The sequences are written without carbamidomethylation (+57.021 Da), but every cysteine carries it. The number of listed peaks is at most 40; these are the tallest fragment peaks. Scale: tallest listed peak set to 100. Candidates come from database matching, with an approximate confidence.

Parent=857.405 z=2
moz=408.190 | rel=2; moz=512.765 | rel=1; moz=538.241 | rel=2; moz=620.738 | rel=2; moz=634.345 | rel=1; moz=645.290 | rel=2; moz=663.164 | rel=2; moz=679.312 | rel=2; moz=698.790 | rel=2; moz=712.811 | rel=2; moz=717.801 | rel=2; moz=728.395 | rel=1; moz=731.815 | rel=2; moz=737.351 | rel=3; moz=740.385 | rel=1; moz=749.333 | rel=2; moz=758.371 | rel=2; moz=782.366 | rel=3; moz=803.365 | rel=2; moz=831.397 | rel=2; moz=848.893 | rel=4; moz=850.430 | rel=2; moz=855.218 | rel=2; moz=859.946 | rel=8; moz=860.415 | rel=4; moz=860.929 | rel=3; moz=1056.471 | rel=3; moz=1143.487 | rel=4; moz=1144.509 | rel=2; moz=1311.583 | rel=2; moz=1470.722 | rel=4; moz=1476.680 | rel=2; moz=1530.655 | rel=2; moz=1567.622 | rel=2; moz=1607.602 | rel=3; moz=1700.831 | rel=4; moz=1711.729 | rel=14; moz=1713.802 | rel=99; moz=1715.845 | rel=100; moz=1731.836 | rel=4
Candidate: QDIK[+86.0368]SDGFSIETCK
Assignment confidence: about even, 40%
Precursor neutral mass: 1712.795 Da
Matched peaks: 1713.802 [precursor], 1470.722 [y12], 848.893 [precursor-NH3^2+], 1143.487 [y10], 737.351 [y6], 1056.471 [y9], 645.290 [b11-NH3^2+], 679.312 [y11^2+], 408.190 [y3]

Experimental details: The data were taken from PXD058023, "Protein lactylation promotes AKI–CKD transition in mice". Derived from Mus musculus. Experimental condition: material: kidney. Proteins were digested with trypsin. Tandem mass spectra were obtained on timsTOF Pro. Fragments with a clear isotope pattern were recalculated as singly charged ions.